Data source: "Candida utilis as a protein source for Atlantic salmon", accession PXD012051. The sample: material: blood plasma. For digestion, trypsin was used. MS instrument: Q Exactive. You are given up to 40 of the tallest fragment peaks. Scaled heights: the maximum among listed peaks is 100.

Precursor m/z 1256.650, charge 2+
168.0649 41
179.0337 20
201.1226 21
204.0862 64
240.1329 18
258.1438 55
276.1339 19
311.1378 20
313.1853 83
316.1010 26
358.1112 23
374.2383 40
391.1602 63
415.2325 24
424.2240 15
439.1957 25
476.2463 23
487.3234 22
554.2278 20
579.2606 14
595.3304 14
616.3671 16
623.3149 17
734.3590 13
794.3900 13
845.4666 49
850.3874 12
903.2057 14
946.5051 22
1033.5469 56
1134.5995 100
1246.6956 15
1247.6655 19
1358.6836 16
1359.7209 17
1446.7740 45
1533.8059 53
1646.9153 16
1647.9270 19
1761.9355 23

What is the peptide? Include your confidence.
LAQYFQDLSAQLTSTTQELVQK (confidence 0.99)

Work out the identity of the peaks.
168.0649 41 unknown
179.0337 20 unknown
201.1226 21 internal LS
204.0862 64 unknown
240.1329 18 unknown
258.1438 55 y2-NH3+
276.1339 19 internal FQ
311.1378 20 internal YF
313.1853 83 b3+
316.1010 26 unknown
358.1112 23 unknown
374.2383 40 y3+
391.1602 63 internal FQD
415.2325 24 unknown
424.2240 15 unknown
439.1957 25 internal QYF
476.2463 23 b4+
487.3234 22 y4+
554.2278 20 unknown
579.2606 14 unknown
595.3304 14 unknown
616.3671 16 y5+
623.3149 17 b5+
734.3590 13 b6-NH3+
794.3900 13 unknown
845.4666 49 y7+
850.3874 12 unknown
903.2057 14 unknown
946.5051 22 y8+
1033.5469 56 y9+
1134.5995 100 y10+
1246.6956 15 unknown
1247.6655 19 y11+
1358.6836 16 unknown
1359.7209 17 unknown
1446.7740 45 y13+
1533.8059 53 y14+
1646.9153 16 y15+
1647.9270 19 y15+ isotope
1761.9355 23 y16+